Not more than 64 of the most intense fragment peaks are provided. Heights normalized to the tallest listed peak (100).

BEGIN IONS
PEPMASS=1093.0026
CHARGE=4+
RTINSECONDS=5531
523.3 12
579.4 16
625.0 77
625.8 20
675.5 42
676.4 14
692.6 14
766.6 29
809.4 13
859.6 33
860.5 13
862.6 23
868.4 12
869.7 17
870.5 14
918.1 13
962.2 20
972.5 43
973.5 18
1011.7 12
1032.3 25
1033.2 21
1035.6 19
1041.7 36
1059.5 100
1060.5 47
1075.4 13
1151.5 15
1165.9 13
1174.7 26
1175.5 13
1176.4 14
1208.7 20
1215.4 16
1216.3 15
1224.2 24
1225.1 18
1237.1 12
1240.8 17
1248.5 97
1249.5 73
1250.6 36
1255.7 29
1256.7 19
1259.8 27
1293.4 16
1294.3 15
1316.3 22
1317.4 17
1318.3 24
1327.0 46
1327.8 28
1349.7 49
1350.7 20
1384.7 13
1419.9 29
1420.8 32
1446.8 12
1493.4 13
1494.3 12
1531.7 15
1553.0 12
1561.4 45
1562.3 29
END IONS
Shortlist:
  [+304.2071]-TDSSNYSPVEM[+15.9949]WN[+0.9840]GGC[+57.0215]QIVALNFQTPGPEMDVYQGR, probability 65%
  [+304.2071]-TDSSNYSPVEM[+15.9949]WNGGC[+57.0215]Q[+0.9840]IVALNFQTPGPEMDVYQGR, probability 5%
Neutral mass: 4367.981 Da
Fragment matches under the best match:
  523.3 y4
  868.4 y7
  1151.5 y10
  1248.5 y11
  625.0 y11++
  1349.7 y12
  675.5 y12++
  1011.7 y18++
  1240.8 y22++
  1327.0 y24++
  1419.9 y25++
  1493.4 y26++
  809.4 b5
  972.5 b6
  1059.5 b7
  1255.7 b9
  1384.7 b10
  1531.7 b11
  859.6 b12++
  1174.7 b18++
  1224.2 b19++
  1259.8 b20++
  1316.3 b21++
  1446.8 b23++
  1561.4 b25++
  973.5 b6 13C
  1060.5 b7 13C
  1249.5 y11 13C
  1256.7 b9 13C
  1350.7 y12 13C

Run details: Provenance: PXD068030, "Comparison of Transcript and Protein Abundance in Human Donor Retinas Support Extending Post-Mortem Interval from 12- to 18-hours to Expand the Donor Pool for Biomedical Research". Taxon: Homo sapiens. Recorded for this sample: material: retina (macular punch inferior to fovea); mixed in multiplex: post-mortem interval 12 h and 18 h, 7 donors; fraction: high pH fraction 23% acetonitrile. The protease used was trypsin. These are CID spectra acquired on Orbitrap Eclipse. The fragment scans are low resolution (about ±0.5 m/z).